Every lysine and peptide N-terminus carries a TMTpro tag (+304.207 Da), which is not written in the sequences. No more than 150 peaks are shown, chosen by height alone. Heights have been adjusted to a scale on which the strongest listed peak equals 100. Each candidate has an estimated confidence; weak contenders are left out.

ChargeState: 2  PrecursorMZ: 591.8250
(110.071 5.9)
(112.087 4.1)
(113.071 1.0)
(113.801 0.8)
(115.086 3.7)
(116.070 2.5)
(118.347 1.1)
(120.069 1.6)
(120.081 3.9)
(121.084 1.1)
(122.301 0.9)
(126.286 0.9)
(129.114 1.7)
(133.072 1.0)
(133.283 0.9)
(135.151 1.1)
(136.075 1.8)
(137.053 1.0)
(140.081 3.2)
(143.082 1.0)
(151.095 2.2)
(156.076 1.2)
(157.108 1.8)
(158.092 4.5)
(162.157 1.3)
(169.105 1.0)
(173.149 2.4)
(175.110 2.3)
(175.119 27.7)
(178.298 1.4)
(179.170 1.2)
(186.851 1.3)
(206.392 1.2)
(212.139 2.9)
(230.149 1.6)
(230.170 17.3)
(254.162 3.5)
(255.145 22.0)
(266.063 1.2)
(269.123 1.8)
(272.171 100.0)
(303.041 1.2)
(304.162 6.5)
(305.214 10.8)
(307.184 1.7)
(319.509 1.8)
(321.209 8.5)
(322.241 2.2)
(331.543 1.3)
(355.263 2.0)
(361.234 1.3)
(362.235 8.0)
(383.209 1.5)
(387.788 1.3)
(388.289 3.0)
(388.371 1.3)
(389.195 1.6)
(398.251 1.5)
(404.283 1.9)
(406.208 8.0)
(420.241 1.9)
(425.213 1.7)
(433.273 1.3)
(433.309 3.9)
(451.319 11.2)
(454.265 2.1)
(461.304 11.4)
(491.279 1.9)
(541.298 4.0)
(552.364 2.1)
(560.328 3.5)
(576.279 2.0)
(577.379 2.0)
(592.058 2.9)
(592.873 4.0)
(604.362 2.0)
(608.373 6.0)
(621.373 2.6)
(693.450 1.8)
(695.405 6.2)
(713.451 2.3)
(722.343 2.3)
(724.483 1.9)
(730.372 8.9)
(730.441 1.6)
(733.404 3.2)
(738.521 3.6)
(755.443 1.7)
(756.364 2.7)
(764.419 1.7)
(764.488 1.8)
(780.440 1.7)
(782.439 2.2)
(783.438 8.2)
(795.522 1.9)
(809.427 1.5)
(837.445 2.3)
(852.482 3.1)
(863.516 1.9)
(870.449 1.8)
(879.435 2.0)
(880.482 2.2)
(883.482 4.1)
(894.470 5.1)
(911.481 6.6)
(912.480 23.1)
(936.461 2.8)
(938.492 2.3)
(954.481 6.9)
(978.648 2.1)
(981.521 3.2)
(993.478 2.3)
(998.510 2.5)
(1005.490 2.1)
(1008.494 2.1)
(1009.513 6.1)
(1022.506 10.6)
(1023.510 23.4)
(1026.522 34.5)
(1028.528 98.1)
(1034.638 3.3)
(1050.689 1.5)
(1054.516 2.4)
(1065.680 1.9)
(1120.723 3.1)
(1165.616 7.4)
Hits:
* GVFSSEPR | confident
Modified residues: only the fixed ones
Chemical formula: C46[13C]7H84N12[15N]2O16
Calculated mass: 1181.6365 Da
Precursor error: -0.9 ppm
Intensity explained: 34%
Protein: Synemin (Synm, Q70IV5)
Position in protein: 939-946
Species: Mus musculus
Fragment ions: 175.119 -> y1 +R, 272.171 -> y2 +P, 722.343 -> y6, 362.235 -> b1 +G, 461.304 -> b2 +V, 608.373 -> b3 +F, 695.405 -> b4 +S, 782.439 -> b5 +S, 911.481 -> b6 +E, 157.108 -> y1-H2O, 158.092 -> y1-NH3, 254.162 -> y2-H2O, 255.145 -> y2-NH3, 764.419 -> b5-H2O, 433.309 -> a2, 883.482 -> a6, 112.087 -> imm. R-NH3, 120.081 -> imm. F, 129.114 -> imm. R, 305.214 -> cleaved tag, 135.151 -> reporter ion, 121.084 -> imm. F M+1

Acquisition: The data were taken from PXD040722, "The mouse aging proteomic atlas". The sample was taken from Mus musculus. Sample conditions: strain: C57BL/6J; genotype: wild type; mixed in run: ages 6, 15, 24 and 30 months. Cleaved with trypsin. Recorded on Orbitrap Fusion Lumos.